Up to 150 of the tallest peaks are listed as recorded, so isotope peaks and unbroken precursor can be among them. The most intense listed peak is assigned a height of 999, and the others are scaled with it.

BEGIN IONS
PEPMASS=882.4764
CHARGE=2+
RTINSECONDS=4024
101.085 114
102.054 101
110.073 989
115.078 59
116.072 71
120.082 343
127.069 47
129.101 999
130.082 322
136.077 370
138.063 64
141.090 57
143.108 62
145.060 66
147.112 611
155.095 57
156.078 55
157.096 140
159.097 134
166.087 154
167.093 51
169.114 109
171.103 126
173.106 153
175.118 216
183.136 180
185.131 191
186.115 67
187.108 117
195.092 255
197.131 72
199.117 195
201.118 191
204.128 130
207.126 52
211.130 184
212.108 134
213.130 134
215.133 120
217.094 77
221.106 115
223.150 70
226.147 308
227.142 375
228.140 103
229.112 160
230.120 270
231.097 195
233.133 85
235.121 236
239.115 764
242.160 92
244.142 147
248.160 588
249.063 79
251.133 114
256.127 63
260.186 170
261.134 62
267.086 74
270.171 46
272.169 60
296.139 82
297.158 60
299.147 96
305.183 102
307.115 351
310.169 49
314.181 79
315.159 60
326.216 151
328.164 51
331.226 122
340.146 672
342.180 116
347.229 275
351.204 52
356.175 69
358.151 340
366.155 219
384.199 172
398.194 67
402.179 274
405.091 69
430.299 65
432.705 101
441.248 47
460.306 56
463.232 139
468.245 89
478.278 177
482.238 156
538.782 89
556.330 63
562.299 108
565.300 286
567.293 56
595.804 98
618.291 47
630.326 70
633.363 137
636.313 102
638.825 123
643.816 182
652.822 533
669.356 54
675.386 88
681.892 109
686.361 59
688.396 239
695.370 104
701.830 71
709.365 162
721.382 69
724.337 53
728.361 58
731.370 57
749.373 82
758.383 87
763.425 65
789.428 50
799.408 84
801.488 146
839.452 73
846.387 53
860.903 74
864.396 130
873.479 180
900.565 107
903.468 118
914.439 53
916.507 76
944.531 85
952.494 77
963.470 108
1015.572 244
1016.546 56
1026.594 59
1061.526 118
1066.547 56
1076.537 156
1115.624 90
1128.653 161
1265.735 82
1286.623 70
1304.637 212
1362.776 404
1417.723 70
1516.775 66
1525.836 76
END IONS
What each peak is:
147.11: y1 +K
248.16: y2 +T
347.23: y3 +V
460.31: y4 +I
688.40: y7 +GGN
801.49: y8 +I
900.57: y9 +V
1015.57: y10 +D
1128.65: y11 +L
1265.74: y12 +H
633.36: y12++
1362.78: y13 +P
681.89: y13++
1525.84: y14 +Y
763.43: y14++
239.12: b2 +HT
402.18: b3 +Y
749.37: b6 +PHL
864.40: b7 +D
963.47: b8 +V
482.24: b8++
1076.54: b9 +I
538.78: b9++
567.29: b10++ +G
595.80: b11++ +G
1304.64: b12 +N
652.82: b12++
1417.72: b13 +I
709.37: b13++
1516.78: b14 +V
129.10: y1-H2O
556.33: y11-NH3++
221.11: b2-H2O
731.37: b6-H2O
846.39: b7-H2O
1286.62: b12-H2O
643.82: b12-H2O++
721.38: a6
873.48: p-H2O++
342.18: IGGN internal
463.23: PHLD internal
562.30: PHLDV internal
675.39: PHLDVI internal
110.07: Imm-H
136.08: Imm-Y
Best hit: HTYPHLDVIGGNIVTK (confidence 99%)
Modified residues: none; Monoisotopic mass: 1762.9366 Da; Error: +0.9 ppm; Bond coverage: 14 of 15

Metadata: The sample under study is from Solanum tuberosum. Sample conditions: material: tuber tissue. The protease here was trypsin. The instrument was Q Exactive.